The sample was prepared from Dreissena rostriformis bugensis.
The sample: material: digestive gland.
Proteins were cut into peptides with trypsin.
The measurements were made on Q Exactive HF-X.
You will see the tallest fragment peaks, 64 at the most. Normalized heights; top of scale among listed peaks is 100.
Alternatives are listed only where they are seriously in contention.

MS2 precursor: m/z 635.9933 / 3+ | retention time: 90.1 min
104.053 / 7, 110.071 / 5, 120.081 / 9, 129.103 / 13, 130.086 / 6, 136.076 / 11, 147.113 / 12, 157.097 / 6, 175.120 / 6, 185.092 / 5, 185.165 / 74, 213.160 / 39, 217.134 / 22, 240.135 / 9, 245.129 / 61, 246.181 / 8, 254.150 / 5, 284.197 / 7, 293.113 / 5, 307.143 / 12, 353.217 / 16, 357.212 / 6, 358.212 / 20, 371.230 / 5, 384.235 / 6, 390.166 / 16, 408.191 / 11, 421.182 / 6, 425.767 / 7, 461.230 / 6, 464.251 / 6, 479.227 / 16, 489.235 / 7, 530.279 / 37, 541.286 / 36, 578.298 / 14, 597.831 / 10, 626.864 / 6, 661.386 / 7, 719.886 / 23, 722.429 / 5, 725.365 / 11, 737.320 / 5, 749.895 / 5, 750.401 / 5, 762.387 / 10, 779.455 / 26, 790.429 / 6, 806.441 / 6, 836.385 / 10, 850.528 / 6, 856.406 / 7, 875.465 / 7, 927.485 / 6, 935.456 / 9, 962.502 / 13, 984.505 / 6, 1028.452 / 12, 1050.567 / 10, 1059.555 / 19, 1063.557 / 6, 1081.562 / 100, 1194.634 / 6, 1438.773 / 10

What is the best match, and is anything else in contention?
LNRLPAGGVGDMFVATC[Carbamidomethyl]K
Confidence: near certain

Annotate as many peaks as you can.
104.053 imm. M
120.081 imm. F
129.103 y1-H2O
130.086 y1-NH3
147.113 y1
307.143 y2
384.235 b3
408.191 y3
479.227 y4
578.298 y5
722.429 b7
725.365 y6
749.895 b15 2+
750.401 b15 2+ isotope
779.455 b8
856.406 y7
1028.452 y9
1050.567 b11

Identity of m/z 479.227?
The peak at m/z 479.227 is the ion y4, which here means the last 4 residues (ATCK), charge 1+.